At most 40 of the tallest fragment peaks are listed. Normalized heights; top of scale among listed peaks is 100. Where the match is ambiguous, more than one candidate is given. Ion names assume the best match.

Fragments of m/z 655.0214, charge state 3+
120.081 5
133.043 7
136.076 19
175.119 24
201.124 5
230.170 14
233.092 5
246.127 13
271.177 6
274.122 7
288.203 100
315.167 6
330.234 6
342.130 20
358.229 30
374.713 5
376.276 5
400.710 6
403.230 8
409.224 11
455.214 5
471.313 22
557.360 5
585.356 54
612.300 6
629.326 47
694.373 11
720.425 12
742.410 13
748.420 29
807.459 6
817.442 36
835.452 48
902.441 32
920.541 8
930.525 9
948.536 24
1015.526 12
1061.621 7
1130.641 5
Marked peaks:
- 175.12: y_1 +R
- 288.20: y_2 +I
- 403.23: y_3 +D
- 629.33: y_5 +PE
- 315.17: y_5++
- 742.41: y_6 +L
- 902.44: y_7 +C[Carbamidomethyl]
- 1015.53: y_8 +L
- 358.23: b_1 +[TMT6plex]-Q
- 471.31: b_2 +L
- 585.36: b_3 +N
- 748.42: b_4 +Y
- 835.45: b_5 +S
- 948.54: b_6 +L
- 1061.62: b_7 +L
- 271.18: y_2-NH3
- 612.30: y_5-NH3
- 817.44: b_5-H2O
- 930.53: b_6-H2O
- 330.23: a_1
- 557.36: a_3
- 720.43: a_4
- 807.46: a_5
- 920.54: a_6
- 201.12: internal SL
- 246.13: internal LC[Carbamidomethyl]-CO
- 274.12: internal LC[Carbamidomethyl]
- 342.13: internal PED
- 455.21: internal LPED
- 133.04: C(cam) immonium
- 136.08: Y immonium
- 230.17: cleaved tag
Shortlist:
#1 [TMT6plex]-QLNYSLLC[Carbamidomethyl]LPEDIR | 99%
PTMs: a TMT 6/10/11-plex tag on the N-terminus and carbamidomethylation on C8
Chemical formula: C84[13C]4H144N21[15N]O26S
Monoisotopic mass: 1962.0447 Da
Precursor error: -1.2 ppm
Intensity explained: 92%
Source protein: Polyunsaturated fatty acid lipoxygenase ALOX15B (ALOX15B, O15296)
Residues: 448-461
Precursor neutral mass: 1962.042 Da

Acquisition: Sample: Homo sapiens. Cryo-pulverized tissue lysed in 8 M urea, reduced, alkylated, LysC/trypsin digested, TMT 10-plex labelled, high-pH reversed-phase fractionated (24 fractions), nanoLC C18 50 cm, 180 min gradient, Q Exactive DDA HCD. Experimental condition: material: lung tissue; clinical group: never-smoker lung adenocarcinoma without EGFR or ALK alteration; extract: tryptic peptides, high-pH reversed-phase fraction, global proteome; fraction: 4. Proteins were subjected to digestion with trypsin. The spectra come from Q Exactive, and fragmentation was by HCD.